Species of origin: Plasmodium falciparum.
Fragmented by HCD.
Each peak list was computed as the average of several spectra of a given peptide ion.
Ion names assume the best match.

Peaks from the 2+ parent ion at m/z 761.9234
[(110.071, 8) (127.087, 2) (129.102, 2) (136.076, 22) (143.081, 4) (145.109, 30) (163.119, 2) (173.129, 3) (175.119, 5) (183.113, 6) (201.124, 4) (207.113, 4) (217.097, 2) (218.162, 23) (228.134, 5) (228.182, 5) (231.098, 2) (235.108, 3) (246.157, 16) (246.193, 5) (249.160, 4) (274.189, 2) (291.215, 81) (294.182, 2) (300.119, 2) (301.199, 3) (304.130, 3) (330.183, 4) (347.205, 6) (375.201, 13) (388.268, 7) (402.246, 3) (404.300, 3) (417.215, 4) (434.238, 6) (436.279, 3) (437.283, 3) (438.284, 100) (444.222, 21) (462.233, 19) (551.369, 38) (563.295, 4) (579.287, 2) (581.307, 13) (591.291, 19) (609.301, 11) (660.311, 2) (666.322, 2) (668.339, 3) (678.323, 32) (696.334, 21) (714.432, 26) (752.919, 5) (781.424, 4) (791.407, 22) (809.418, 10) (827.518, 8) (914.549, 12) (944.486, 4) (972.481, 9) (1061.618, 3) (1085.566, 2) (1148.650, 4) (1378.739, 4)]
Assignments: y1 +K[iTRAQ4plex] at 291.215; y2 +F at 438.284; y3 +I at 551.369; y4 +Y at 714.432; y5 +L at 827.518; y6 +S at 914.549; y7 +F at 1061.618; y8 +S at 1148.650; b1 +[iTRAQ4plex]-T at 246.157; b2 +E at 375.201; b3 +S at 462.233; b4 +F at 609.301; b5 +S at 696.334; b6 +L at 809.418; b7 +Y at 972.481; b8 +I at 1085.566; y1-NH3 at 274.189; b3-H2O at 444.222; b4-H2O at 591.291; b5-H2O at 678.323; b6-H2O at 791.407; a1 at 218.162; a2 at 347.205; a3 at 434.238; a4 at 581.307; a5 at 668.339; a6 at 781.424; a7 at 944.486; p-H2O 2+ at 752.919; internal SL-CO at 173.129; internal SL-H2O at 183.113; internal SL at 201.124; internal SF-CO at 207.113; internal SF-H2O at 217.097; internal SF at 235.108; imm Y at 136.076; cleaved tag at 145.109
Best hit: [iTRAQ4plex]-TESFSLYIFK[iTRAQ4plex]
Assignment confidence: confident, 99%
Modified residues: an iTRAQ 4-plex tag on the N-terminus and an iTRAQ 4-plex tag on K10 | Theoretical neutral mass: 1521.8323 Da | Share of listed intensity explained: 86% | Cleavages seen: 9 of 9 | Order not shown by the fragments: none